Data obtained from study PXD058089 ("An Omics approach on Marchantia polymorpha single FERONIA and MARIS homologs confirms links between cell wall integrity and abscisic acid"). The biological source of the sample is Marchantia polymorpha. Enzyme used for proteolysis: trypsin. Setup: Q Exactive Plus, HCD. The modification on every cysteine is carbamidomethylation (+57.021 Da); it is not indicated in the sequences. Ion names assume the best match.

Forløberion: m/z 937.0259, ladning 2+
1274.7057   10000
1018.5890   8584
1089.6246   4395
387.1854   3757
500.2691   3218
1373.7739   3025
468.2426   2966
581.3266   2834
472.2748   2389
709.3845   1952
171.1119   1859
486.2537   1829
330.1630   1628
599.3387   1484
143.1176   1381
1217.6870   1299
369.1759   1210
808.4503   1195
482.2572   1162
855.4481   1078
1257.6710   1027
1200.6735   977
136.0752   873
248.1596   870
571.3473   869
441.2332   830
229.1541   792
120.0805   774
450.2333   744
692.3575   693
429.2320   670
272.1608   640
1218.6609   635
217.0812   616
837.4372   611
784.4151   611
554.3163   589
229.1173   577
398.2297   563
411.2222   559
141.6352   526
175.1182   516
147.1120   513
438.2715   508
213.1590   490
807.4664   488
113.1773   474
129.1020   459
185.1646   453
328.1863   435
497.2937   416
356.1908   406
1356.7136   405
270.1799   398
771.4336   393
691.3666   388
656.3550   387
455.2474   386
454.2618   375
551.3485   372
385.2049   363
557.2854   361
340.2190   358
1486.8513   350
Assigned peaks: 147.1120: y1 | 248.1596: y2 | 411.2222: y3 | 468.2426: y4 | 581.3266: y5 | 709.3845: y6 | 808.4503: y7 | 1018.5890: y9 | 1089.6246: y10 | 1217.6870: y11 | 1274.7057: y12 | 1373.7739: y13 | 1486.8513: y14 | 171.1119: b2 | 272.1608: b3 | 387.1854: b4 | 500.2691: b5 | 599.3387: b6 | 656.3550: b7 | 784.4151: b8 | 855.4481: b9 | 129.1020: y1-H2O | 450.2333: y4-H2O | 692.3575: y6-NH3 | 1257.6710: y12-NH3 | 369.1759: b4-H2O | 482.2572: b5-H2O | 837.4372: b9-H2O | 143.1176: a2 | 472.2748: a5 | 185.1646: int(LV-CO) | 213.1590: int(LV) | 217.0812: int(TD) | 229.1173: int(DL) | 270.1799: int(LVG) | 328.1863: int(DLV) | 330.1630: int(ITD) | 356.1908: int(VGQA) | 385.2049: int(DLVG) | 429.2320: int(TDLV) | 438.2715: int(PLVQ) | 551.3485: int(PLVQL) | 136.0752: Imm-Y
Plausible peptides:
- GITDLVGQAPLVQLGYTK 99%
Modified residues: none
Monoisotopic mass: 1872.0357 Da
Precursor error: +0.8 ppm
Share of listed intensity explained: 84%
Cleavages seen: 15 of 17
Observed mass: 1872.037 Da